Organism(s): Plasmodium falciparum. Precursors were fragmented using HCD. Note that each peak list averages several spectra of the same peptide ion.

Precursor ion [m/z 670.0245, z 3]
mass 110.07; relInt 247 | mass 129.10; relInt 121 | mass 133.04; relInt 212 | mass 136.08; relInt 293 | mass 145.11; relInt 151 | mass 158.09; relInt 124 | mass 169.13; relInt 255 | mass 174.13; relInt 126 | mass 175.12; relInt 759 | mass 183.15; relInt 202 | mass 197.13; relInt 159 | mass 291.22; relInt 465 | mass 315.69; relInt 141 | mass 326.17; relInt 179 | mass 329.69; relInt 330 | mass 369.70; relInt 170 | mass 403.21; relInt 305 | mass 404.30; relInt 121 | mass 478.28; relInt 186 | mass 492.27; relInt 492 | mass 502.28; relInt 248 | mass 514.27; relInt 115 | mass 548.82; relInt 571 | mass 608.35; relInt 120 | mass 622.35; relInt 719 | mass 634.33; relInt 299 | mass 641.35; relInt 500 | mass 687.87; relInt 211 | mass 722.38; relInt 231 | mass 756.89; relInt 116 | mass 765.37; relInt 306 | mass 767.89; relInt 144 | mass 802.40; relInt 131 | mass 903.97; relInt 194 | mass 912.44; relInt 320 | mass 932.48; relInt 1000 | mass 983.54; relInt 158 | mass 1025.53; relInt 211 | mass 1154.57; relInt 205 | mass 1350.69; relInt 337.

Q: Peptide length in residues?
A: Length: 17 residues.

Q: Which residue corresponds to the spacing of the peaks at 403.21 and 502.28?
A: The gap equals 99.07 and corresponds to valine (V), which has a residue mass of 99.07.

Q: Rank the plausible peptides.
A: (itraq4)-GGSGVRPVELFMC(cam)SVIR 99%

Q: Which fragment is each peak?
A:
m/z 175.12: y1
m/z 634.33: y5
m/z 765.37: y6
m/z 912.44: y7
m/z 1025.53: y8
m/z 1154.57: y9
m/z 1350.69: y11
m/z 903.97: y16++
m/z 403.21: b4
m/z 502.28: b5
m/z 329.69: b6++
m/z 983.54: b9
m/z 492.27: b9++
m/z 548.82: b10++
m/z 622.35: b11++
m/z 687.87: b12++
m/z 767.89: b13++
m/z 158.09: y1-NH3
m/z 641.35: b6-NH3
m/z 369.70: b7-NH3++
m/z 802.40: b14-H2O++
m/z 174.13: a1
m/z 169.13: internal PV-CO
m/z 197.13: internal PV
m/z 326.17: internal PVE
m/z 133.04: Imm-C(cam)
m/z 145.11: cleaved tag

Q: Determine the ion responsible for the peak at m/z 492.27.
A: The signal at m/z 492.27 is annotated b9++: the first 9 residues (GGSGVRPVE), charge 2+.

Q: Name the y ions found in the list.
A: y1, y5, y6, y7, y8, y9, y11 and y16.